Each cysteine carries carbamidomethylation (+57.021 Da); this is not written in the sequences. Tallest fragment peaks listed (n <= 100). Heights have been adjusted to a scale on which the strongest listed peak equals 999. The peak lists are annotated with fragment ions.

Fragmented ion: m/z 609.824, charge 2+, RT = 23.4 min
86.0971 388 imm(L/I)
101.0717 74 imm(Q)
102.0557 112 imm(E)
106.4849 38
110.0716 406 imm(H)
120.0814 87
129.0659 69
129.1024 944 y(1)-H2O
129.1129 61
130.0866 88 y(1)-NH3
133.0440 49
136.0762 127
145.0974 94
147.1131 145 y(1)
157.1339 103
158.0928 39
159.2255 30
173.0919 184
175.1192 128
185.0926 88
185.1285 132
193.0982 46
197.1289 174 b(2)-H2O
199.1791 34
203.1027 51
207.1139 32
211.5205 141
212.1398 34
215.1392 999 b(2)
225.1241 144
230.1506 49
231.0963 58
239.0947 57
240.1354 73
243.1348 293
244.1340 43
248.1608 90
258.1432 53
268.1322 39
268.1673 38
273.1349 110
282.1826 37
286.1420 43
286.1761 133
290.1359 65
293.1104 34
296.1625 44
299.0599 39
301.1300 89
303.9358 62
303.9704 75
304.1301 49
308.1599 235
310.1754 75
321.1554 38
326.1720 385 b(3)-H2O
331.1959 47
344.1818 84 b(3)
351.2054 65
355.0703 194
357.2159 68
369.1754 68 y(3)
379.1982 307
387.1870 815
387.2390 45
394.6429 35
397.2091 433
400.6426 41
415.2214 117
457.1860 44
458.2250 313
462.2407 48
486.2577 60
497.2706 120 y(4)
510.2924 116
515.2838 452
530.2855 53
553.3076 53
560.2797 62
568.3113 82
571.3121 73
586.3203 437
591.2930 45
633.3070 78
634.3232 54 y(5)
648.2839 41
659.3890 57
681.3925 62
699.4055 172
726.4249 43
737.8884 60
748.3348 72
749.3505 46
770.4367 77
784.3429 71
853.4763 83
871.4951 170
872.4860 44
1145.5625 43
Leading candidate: TIEQIHKEAK with a sodium ion in place of a proton (+21.982 Da); the site is not settled (0.90)
Source protein: Eukaryotic translation initiation factor 4 gamma 3 (Eif4g3, Q80XI3)
Location: 990-999
Species: Mus musculus
Observed mass: 1217.633 Da

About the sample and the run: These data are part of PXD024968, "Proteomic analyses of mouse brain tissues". In terms of species, the sample is from Mus musculus. The protease used was trypsin. Mass spectrometer: Q Exactive HF. Fragmentation method: HCD.